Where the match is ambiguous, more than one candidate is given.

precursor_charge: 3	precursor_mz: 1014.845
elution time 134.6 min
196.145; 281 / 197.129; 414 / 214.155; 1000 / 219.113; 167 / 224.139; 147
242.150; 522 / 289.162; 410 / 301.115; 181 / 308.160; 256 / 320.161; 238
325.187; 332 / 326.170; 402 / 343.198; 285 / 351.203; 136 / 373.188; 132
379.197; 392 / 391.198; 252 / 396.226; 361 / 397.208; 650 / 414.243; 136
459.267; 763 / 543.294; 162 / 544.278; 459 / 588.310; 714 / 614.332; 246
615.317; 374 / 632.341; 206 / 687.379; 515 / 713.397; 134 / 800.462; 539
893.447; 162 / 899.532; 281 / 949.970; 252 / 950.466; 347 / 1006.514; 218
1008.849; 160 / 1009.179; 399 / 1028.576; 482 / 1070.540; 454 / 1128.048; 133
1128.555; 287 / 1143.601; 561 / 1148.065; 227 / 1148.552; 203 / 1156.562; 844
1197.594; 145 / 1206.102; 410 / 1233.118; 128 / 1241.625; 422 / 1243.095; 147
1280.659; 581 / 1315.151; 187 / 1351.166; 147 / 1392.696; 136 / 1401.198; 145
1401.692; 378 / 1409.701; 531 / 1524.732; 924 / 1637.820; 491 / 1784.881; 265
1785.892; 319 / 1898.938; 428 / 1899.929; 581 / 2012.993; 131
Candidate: QITAFAVGDGAINFIDEHDEVLVEGIGGR
Posterior probability: 99%
Mods: none
Formula: C134H208N36O45
Matched intensity: 86%
Bond coverage: 23 of 28
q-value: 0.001
Protein match: Small ribosomal subunit protein uS12 (rps12, M9SHK4)
Location: 78-106
Observed mass: 3041.513 Da
Residues whose order the peaks leave open: Q1-I2, G10-A11, G25-I26, G27-R29
Assigned peaks:
196.145; 281 [?] / 197.129; 414 [?] / 214.155; 1000 [a2] / 219.113; 167 [internal AF] / 224.139; 147 [b2-H2O]
242.150; 522 [b2] / 289.162; 410 [y3] / 301.115; 181 [internal GDGA] / 308.160; 256 [?] / 320.161; 238 [internal TAF]
325.187; 332 [b3-H2O] / 326.170; 402 [b3-NH3] / 343.198; 285 [b3] / 351.203; 136 [?] / 373.188; 132 [?]
379.197; 392 [?] / 391.198; 252 [internal TAFA] / 396.226; 361 [b4-H2O] / 397.208; 650 [b4-NH3] / 414.243; 136 [?]
459.267; 763 [y5] / 543.294; 162 [b5-H2O] / 544.278; 459 [b5-NH3] / 588.310; 714 [y6] / 614.332; 246 [b6-H2O]
615.317; 374 [b6-NH3] / 632.341; 206 [b6] / 687.379; 515 [y7] / 713.397; 134 [b7-H2O] / 800.462; 539 [y8]
893.447; 162 [?] / 899.532; 281 [y9] / 949.970; 252 [y17(2+)] / 950.466; 347 [b18(2+)] / 1006.514; 218 [y18(2+)]
1008.849; 160 [precursor-H2O(3+)] / 1009.179; 399 [precursor-NH3(3+)] / 1028.576; 482 [y10] / 1070.540; 454 [y20(2+)] / 1128.048; 133 [y21(2+)]
1128.555; 287 [y21(2+) iso1] / 1143.601; 561 [y11] / 1148.065; 227 [?] / 1148.552; 203 [?] / 1156.562; 844 [y22(2+)]
1197.594; 145 [y23-NH3(2+)] / 1206.102; 410 [y23(2+)] / 1233.118; 128 [?] / 1241.625; 422 [y24(2+)] / 1243.095; 147 [?]
1280.659; 581 [y12] / 1315.151; 187 [y25(2+)] / 1351.166; 147 [?] / 1392.696; 136 [?] / 1401.198; 145 [y27(2+)]
1401.692; 378 [y27(2+) iso1] / 1409.701; 531 [y13] / 1524.732; 924 [y14] / 1637.820; 491 [y15] / 1784.881; 265 [y16]
1785.892; 319 [y16 iso1] / 1898.938; 428 [y17] / 1899.929; 581 [b18] / 2012.993; 131 [?]

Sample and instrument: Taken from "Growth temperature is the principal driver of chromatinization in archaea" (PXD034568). The sample: organism: Methanomassiliicoccus luminyensis; strain: DSM 25720; material: cells; extract: whole cell extract; time: 10 days growth. Protease for the digest: trypsin. Fragmentation was carried out by HCD, with Q Exactive as the instrument.